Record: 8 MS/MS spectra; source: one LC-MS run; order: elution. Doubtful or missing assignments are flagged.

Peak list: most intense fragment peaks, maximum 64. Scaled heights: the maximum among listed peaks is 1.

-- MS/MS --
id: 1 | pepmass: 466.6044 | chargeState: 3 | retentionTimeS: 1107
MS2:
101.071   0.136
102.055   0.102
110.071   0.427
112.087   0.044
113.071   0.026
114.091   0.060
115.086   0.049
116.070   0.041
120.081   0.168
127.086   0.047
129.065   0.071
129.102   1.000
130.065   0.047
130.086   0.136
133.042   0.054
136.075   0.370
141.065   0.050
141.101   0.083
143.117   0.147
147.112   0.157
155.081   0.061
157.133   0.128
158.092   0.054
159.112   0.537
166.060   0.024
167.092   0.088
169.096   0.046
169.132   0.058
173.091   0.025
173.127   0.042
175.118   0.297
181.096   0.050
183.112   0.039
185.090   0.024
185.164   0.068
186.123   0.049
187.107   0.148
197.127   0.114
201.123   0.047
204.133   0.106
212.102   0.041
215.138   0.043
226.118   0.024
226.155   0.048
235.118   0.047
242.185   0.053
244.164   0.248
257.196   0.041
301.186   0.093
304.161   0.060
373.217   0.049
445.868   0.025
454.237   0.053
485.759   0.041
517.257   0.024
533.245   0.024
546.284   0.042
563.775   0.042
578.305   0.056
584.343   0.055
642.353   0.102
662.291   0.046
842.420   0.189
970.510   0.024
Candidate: SVIKKPDLTD[Carbamidomethyl]PK
Assignment confidence: likely
Other contenders: SVIKKPD[Carbamidomethyl]LTDPK (unlikely)
The peaks do not settle the modification site.
Ions assigned under the best match:
m/z 129.102: y1-H2O
m/z 130.086: y1-NH3
m/z 147.112: y1
m/z 159.112: a2
m/z 169.096: b2-H2O
m/z 187.107: b2
m/z 226.155: y2-H2O
m/z 244.164: y2
m/z 485.759: y8(2+)
m/z 517.257: y4
m/z 842.420: y7
m/z 970.510: y8

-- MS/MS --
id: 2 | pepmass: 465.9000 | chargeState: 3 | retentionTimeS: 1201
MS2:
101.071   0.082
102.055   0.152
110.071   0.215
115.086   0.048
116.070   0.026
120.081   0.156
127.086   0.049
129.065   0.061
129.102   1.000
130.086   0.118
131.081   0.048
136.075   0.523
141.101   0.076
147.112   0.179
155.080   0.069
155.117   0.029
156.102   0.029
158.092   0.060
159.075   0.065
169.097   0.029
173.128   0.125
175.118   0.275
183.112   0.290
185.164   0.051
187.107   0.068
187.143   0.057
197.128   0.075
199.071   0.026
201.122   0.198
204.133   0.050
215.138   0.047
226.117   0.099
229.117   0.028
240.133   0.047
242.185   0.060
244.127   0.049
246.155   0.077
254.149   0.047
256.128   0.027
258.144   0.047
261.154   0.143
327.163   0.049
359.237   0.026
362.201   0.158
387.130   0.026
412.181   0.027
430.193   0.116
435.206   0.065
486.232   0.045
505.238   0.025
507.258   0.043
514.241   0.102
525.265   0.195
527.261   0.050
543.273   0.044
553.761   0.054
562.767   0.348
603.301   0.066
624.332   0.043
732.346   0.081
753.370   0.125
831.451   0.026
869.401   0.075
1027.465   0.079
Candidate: LSAPGTHEE[Carbamidomethyl]LER
Assignment confidence: possible
Other contenders: LSAPGTHEELE[Carbamidomethyl]R (unlikely)
The peaks do not settle the modification site.
Ions assigned under the best match:
m/z 102.055: immonium E
m/z 110.071: immonium H
m/z 158.092: y1-NH3
m/z 173.128: a2
m/z 175.118: y1
m/z 183.112: b2-H2O
m/z 201.122: b2
m/z 226.117: int(APG)
m/z 254.149: b3-H2O
m/z 256.128: int(SAP)
m/z 327.163: int(APGT)
m/z 435.206: y6(2+)
m/z 505.238: y8-H2O(2+)
m/z 514.241: y8(2+)
m/z 553.761: y9-H2O(2+)
m/z 562.767: y9(2+)
m/z 603.301: y4
m/z 732.346: y5
m/z 869.401: y6
m/z 1027.465: y8

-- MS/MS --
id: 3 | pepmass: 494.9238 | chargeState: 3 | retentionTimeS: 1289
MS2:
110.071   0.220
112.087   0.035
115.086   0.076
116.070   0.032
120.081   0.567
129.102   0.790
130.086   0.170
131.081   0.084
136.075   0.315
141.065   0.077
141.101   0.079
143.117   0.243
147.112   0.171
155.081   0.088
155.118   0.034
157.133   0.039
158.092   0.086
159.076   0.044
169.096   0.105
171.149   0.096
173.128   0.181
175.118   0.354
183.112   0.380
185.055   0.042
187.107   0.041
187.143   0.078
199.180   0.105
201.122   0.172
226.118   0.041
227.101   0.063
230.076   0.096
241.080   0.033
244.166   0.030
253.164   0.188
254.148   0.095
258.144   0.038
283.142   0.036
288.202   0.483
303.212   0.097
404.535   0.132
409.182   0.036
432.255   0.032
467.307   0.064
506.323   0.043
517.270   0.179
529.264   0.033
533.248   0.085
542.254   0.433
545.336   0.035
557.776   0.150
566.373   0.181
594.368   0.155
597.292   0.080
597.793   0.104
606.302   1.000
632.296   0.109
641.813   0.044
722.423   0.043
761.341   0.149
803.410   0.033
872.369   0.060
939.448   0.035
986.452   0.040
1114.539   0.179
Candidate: LSAPGTH[Oxidation]EELERK
Assignment confidence: likely
Ions assigned:
m/z 110.071: immonium H
m/z 112.087: immonium R-NH3
m/z 129.102: y1-H2O
m/z 130.086: y1-NH3
m/z 147.112: y1
m/z 173.128: a2
m/z 183.112: b2-H2O
m/z 201.122: b2
m/z 226.118: int(APG)
m/z 244.166: a3
m/z 254.148: b3-H2O
m/z 303.212: y2
m/z 404.535: y10(3+)
m/z 409.182: int(PGTH[Oxidation])
m/z 432.255: y3
m/z 529.264: y8(2+)
m/z 545.336: y4
m/z 557.776: y9(2+)
m/z 597.292: y10-H2O(2+)
m/z 597.793: y10-NH3(2+)
m/z 606.302: y10(2+)
m/z 641.813: y11(2+)
m/z 939.448: y7-NH3
m/z 1114.539: y9

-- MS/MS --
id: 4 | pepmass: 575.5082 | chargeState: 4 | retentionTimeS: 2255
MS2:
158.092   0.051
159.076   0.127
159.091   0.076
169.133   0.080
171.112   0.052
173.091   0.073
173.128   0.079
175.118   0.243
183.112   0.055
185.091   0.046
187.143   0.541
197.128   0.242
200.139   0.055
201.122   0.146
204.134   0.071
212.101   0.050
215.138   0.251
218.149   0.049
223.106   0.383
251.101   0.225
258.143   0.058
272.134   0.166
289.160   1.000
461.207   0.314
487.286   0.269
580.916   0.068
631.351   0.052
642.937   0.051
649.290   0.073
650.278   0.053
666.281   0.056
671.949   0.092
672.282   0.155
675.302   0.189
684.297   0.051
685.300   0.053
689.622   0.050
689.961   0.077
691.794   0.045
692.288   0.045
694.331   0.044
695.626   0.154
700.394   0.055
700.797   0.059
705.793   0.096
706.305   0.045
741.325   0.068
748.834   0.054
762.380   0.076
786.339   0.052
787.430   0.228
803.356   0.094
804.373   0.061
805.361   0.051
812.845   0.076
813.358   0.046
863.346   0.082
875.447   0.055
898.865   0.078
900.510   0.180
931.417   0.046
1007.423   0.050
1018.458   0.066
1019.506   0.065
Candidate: LTASADNQEVTISQQVDGDNR + a calcium ion in place of two protons (+37.947 Da) (site open)
Assignment confidence: possible
Ions assigned:
m/z 158.092: y1-NH3
m/z 159.076: int(AS)
m/z 173.091: int(TA)
m/z 173.128: int(VT-CO)
m/z 175.118: y1
m/z 183.112: int(VT-H2O)
m/z 187.143: a2
m/z 197.128: b2-H2O
m/z 201.122: int(VT)
m/z 215.138: b2
m/z 272.134: y2-NH3
m/z 289.160: y2
m/z 461.207: y4
m/z 675.302: y6
m/z 786.339: y7-NH3
m/z 803.356: y7
m/z 931.417: y8
m/z 1007.423: y18(2+)
m/z 1018.458: y9

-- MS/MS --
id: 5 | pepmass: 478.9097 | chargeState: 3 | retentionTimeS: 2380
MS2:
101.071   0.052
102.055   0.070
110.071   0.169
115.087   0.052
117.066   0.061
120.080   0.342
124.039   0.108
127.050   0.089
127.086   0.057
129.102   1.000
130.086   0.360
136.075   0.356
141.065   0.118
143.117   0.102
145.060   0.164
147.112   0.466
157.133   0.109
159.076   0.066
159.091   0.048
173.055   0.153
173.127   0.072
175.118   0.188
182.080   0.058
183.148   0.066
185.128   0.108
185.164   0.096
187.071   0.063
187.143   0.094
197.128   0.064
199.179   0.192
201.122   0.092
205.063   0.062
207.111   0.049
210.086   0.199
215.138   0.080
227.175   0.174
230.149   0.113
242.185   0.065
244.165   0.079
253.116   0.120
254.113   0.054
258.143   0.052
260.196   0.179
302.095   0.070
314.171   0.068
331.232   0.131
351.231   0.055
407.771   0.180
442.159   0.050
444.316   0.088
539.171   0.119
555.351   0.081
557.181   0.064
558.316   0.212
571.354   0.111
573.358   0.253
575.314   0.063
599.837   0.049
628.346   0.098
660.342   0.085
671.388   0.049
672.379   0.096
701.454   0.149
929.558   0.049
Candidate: N[Deamidated]GM[Oxidation]GEDLKEIALK
Assignment confidence: confident
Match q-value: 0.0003; Species: Phaeodactylum tricornutum
Ions assigned:
m/z 102.055: immonium E
m/z 129.102: y1-H2O
m/z 130.086: y1-NH3
m/z 145.060: a2
m/z 147.112: y1
m/z 173.055: b2
m/z 242.185: y2-H2O
m/z 260.196: y2
m/z 302.095: int(GED)
m/z 314.171: int(EIA)
m/z 331.232: y3
m/z 351.231: y6(2+)
m/z 407.771: y7(2+)
m/z 444.316: y4
m/z 555.351: y5-H2O
m/z 557.181: b6-CH4SO
m/z 558.316: y10(2+)
m/z 573.358: y5
m/z 628.346: y12-CH4SO(2+)
m/z 660.342: y12(2+)
m/z 701.454: y6
m/z 929.558: y8

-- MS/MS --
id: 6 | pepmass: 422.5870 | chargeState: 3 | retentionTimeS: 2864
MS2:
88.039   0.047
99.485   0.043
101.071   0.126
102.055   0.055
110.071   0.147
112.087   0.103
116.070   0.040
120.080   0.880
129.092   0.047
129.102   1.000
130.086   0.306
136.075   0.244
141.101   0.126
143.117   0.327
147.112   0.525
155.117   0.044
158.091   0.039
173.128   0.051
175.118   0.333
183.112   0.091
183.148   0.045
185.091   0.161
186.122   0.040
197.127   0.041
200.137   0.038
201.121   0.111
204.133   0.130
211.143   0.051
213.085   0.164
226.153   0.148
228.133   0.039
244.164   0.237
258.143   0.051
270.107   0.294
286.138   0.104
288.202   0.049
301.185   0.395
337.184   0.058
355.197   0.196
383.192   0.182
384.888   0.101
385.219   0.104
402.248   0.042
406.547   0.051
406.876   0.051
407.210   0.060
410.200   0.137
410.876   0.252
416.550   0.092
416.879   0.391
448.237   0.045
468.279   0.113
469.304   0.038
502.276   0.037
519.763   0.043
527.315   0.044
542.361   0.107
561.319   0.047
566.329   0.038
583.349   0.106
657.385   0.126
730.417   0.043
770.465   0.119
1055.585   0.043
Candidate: LPDGLLDK[Carbamidomethyl]LPK
Assignment confidence: likely
Other contenders: LPDGLLD[Carbamidomethyl]KLPK (unlikely)
The peaks do not settle the modification site.
Ions assigned under the best match:
m/z 88.039: immonium D
m/z 129.102: y1-H2O
m/z 130.086: y1-NH3
m/z 147.112: y1
m/z 183.148: a2
m/z 211.143: b2
m/z 226.153: y2-H2O
m/z 244.164: y2
m/z 355.197: a4
m/z 383.192: b4
m/z 384.888: y10(3+)
m/z 385.219: y10(3+) iso1
m/z 542.361: y4
m/z 657.385: y5
m/z 770.465: y6
m/z 1055.585: y9

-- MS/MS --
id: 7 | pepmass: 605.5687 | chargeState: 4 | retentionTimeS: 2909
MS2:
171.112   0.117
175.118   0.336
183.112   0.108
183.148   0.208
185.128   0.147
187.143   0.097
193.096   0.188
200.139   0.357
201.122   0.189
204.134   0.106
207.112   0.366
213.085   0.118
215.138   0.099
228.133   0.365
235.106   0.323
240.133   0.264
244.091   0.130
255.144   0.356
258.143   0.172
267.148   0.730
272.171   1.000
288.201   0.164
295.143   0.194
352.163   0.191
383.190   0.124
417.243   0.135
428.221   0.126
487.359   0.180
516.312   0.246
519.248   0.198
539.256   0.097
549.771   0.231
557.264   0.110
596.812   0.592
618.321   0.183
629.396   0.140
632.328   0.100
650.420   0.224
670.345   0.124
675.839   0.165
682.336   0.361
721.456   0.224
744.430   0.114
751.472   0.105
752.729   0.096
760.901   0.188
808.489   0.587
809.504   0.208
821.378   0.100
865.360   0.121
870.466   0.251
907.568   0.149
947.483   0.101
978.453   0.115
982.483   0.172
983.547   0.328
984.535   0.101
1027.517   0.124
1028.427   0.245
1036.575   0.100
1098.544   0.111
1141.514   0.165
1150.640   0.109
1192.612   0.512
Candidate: [Carbamidomethyl]-VTSGIGGKDMAEIVYPDIVELR
Assignment confidence: unlikely
Ions assigned:
m/z 175.118: y1
m/z 240.133: b2-H2O
m/z 258.143: b2
m/z 288.201: y2
m/z 417.243: y3
m/z 516.312: y4
m/z 629.396: y5
m/z 744.430: y6

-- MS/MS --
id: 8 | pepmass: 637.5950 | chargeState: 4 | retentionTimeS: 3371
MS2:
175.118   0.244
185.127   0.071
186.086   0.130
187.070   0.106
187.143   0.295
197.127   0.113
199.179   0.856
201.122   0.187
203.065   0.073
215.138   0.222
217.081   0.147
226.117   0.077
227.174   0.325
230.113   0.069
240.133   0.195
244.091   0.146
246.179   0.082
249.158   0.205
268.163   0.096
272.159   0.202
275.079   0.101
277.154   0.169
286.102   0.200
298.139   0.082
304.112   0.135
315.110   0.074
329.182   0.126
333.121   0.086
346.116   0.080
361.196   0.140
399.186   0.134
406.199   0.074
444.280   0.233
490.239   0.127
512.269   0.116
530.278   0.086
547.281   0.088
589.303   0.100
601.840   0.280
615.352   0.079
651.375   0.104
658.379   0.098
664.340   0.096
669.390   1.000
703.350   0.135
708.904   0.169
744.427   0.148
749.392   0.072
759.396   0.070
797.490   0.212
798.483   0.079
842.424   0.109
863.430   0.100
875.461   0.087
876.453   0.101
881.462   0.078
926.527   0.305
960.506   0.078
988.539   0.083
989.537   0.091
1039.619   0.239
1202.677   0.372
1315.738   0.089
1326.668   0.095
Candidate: LLTDSIAANC[Carbamidomethyl]ATIYLEKPGAPTVK selected as M+1
Assignment confidence: confident
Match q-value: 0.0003; Species: Phaeodactylum tricornutum
Ions assigned:
m/z 185.127: int(IA)
m/z 186.086: int(AN)
m/z 187.143: int(LT-CO)
m/z 197.127: int(LT-H2O)
m/z 199.179: a2
m/z 201.122: int(SI)
m/z 203.065: int(DS)
m/z 215.138: int(LT)
m/z 217.081: int(TD)
m/z 226.117: int(PGA)
m/z 227.174: b2
m/z 246.179: y2
m/z 249.158: y5-H2O(2+)
m/z 272.159: int(SIA)
m/z 275.079: int(NC[Carbamidomethyl])
m/z 277.154: int(IY)
m/z 286.102: int(TDS-H2O)
m/z 304.112: int(TDS)
m/z 315.110: int(C[Carbamidomethyl]AT-H2O)
m/z 333.121: int(C[Carbamidomethyl]AT)
m/z 346.116: int(ANC[Carbamidomethyl])
m/z 444.280: y4
m/z 512.269: b5-H2O
m/z 530.278: b5
m/z 601.840: y11(2+)
m/z 651.375: y7-H2O
m/z 658.379: y12(2+)
m/z 669.390: y7
m/z 708.904: y13(2+)
m/z 744.427: y14(2+)
m/z 797.490: y8
m/z 881.462: y16(2+)
m/z 926.527: y9
m/z 1039.619: y10
m/z 1202.677: y11
m/z 1315.738: y12
m/z 1326.668: b13-H2O

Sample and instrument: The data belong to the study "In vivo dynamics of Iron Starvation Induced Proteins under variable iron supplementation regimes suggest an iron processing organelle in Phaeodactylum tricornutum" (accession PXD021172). Taxonomy: Phaeodactylum tricornutum. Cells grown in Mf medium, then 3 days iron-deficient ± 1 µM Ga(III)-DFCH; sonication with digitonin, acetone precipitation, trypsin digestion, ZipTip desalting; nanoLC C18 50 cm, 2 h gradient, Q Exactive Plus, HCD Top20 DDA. Conditions of this sample: material: cells. Digest: trypsin. Instrument for these spectra: Q Exactive Plus.